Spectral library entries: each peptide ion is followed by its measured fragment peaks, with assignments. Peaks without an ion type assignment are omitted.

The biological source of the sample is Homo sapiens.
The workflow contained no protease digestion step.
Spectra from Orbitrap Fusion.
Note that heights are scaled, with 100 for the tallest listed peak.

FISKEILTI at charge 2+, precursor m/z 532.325
- (84.081,11) (immonium K-NH3)
- (86.097,100) (immonium L/I)
- (120.081,43) (immonium F)
- (132.103,30) (y1)
- (233.152,35) (y2)
- (233.167,42) (a2)
- (261.162,19) (b2)
- (327.169,5) (int. SKE-H2O)
- (345.180,6) (int. SKE)
- (459.269,5) (b4-NH3)
- (605.336,4) (b5)
- (718.421,6) (b6)
- (803.494,14) (y7)
- (831.505,8) (b7)
- (932.546,4) (b8)
Conf.: high

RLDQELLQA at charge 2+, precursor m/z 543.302
- (84.045,8) (immonium E-H2O)
- (86.097,32) (immonium L/I)
- (90.056,2) (y1)
- (101.071,6) (immonium Q)
- (102.055,2) (immonium E)
- (199.182,2) (int. LL-CO)
- (200.105,12) (y2-H2O)
- (201.089,10) (y2-NH3)
- (218.116,13) (y2)
- (227.177,2) (int. LL)
- (242.152,6) (int. LQ)
- (314.174,2) (y3-NH3)
- (321.667,1) (b5++)
- (331.201,4) (y3)
- (368.196,2) (b3-NH3)
- (385.223,11) (b3)
- (490.266,2) (b8-NH3++)
- (513.283,8) (b4)
- (614.332,14) (a5)
- (625.301,3) (b5-NH3)
- (642.327,47) (b5)
- (727.417,14) (a6)
- (738.386,2) (b6-NH3)
- (755.412,71) (b6)
- (840.501,19) (a7)
- (868.496,100) (b7)
- (968.556,2) (a8)
- (996.557,31) (b8)
- (1085.604,35) (parent)
Conf.: very high

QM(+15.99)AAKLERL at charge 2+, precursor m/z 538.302
- (84.081,1) (immonium K-NH3)
- (259.077,1) (b2-NH3)
- (330.115,1) (b3-NH3)
- (417.249,2) (y3)
- (529.795,5) (parent-NH3++)
- (530.334,4) (y4)
- (658.431,3) (y5)
- (729.468,3) (y6)
- (800.505,6) (y7)
- (1075.603,100) (parent)
Conf.: very high